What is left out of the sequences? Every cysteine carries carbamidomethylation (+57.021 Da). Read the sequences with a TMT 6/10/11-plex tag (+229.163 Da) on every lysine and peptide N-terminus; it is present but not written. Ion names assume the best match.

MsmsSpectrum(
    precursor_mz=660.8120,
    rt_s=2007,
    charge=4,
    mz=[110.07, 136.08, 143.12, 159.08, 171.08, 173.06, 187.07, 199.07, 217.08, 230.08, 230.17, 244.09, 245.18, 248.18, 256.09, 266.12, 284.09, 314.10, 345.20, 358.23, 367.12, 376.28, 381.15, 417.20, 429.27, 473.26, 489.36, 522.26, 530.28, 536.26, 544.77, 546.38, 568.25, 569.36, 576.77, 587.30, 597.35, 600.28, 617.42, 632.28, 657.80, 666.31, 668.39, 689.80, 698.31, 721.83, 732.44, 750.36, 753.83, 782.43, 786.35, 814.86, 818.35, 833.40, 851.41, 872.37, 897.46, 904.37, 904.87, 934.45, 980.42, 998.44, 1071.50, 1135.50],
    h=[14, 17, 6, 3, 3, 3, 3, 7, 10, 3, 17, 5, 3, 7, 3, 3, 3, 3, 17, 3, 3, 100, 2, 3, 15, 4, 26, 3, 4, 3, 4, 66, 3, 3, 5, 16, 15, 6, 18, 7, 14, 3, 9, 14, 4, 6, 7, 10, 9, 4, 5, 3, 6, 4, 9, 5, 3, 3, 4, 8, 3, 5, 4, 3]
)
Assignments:
376.28	y1 +K
489.36	y2 +L
245.18	y2++
546.38	y3 +G
617.42	y4 +A
732.44	y5 +D
345.20	b1 +D
473.26	b2 +Q
530.28	b3 +G
587.30	b4 +G
750.36	b5 +Y
851.41	b6 +T
998.44	b7 +M[Oxidation]
1135.50	b8 +H
568.25	b8++
632.28	b9++ +Q
689.80	b10++ +D
753.83	b11++ +Q
818.35	b12++ +E
904.37	b14++ +GD
833.40	b6-H2O
934.45	b7-CH4SO
1071.50	b8-CH4SO
159.08	internal EG-CO
173.06	internal GD
187.07	internal EG
199.07	internal DT-H2O
217.08	internal DT
244.09	internal QD
266.12	internal HQ
381.15	internal HQD
110.07	imm H
136.08	imm Y
230.17	intact tag
904.87	b14++ isotope
Leading candidate: DQGGYTM[Oxidation]HQDQEGDTDAGLK, secure, 99%
Mods: oxidation on M7
Elemental formula: C103[13C]8H172N28[15N]2O42S
Theoretical neutral mass: 2639.2175 Da
Precursor mass error: +0.5 ppm
Backbone bonds with an ion: 18 of 19
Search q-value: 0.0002
Source protein: Microtubule-associated protein tau (MAPT, P10636)
Organism: Homo sapiens
Precursor neutral mass: 2639.219 Da
Stretches of unproven order: G13-D14

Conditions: For digestion, trypsin was used.